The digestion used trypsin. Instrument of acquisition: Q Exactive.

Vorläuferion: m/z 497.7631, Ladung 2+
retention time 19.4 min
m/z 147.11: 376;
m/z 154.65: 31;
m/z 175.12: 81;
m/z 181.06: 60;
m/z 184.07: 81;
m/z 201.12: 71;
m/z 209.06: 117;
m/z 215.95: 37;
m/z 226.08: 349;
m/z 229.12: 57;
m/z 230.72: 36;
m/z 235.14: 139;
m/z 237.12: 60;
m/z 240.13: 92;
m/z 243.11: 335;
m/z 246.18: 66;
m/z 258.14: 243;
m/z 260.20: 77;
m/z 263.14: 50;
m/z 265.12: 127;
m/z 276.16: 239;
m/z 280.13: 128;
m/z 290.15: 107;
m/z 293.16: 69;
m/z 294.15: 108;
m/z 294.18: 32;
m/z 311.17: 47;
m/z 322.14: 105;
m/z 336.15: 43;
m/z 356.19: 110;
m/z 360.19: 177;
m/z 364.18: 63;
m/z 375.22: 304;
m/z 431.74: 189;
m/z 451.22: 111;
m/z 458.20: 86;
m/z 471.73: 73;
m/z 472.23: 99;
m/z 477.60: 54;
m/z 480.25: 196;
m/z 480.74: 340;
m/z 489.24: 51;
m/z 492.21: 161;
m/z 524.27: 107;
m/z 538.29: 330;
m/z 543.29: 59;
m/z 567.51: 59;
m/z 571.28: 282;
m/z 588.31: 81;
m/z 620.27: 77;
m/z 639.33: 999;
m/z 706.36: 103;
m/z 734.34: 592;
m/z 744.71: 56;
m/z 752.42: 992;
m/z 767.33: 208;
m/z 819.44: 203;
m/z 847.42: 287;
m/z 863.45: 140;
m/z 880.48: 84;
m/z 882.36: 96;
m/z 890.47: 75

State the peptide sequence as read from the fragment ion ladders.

From precursor m/z 497.7631 and charge 2+, the neutral mass comes to 993.512 Da.

The y-ion series, read from the C-terminus, with a start of 19.018 (water plus a proton):
y1 147.11: +128.09 = K
y2 276.16: +129.05 = E
y3 375.22: +99.06 = V
y4 538.29: +163.07 = Y
y5 639.33: +101.04 = T
y6 752.42: +113.09 = L/I
y7 880.48: +128.06 = Q
From the last y ion to the intact peptide (MH+): 114.04 = N

b series, read from the N-terminus, starting from a proton (1.007):
b2 243.11: +242.10 = a gap (could be N + Q, in either order)
b3 356.19: +113.08 = L/I

The match is NQLTYVEK (calculated mass 993.513 Da). Caveat: nothing in these steps tells L from I.

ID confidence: secure, 99%
Annotation: y1 (147.11), y2 (276.16), y3 (375.22), y4 (538.29), y5 (639.33), y6 (752.42), y7 (880.48), b2 (243.11), b3 (356.19), y2-H2O (258.14), y5-H2O 2+ (311.17), y7-NH3 (863.45), y7-H2O 2+ (431.74), b2-NH3 (226.08), int. VE-CO (201.12), int. VE (229.12), int. YV-CO (235.14), int. TY-CO (237.12), int. YV (263.14), int. TY (265.12), int. TYV (364.18)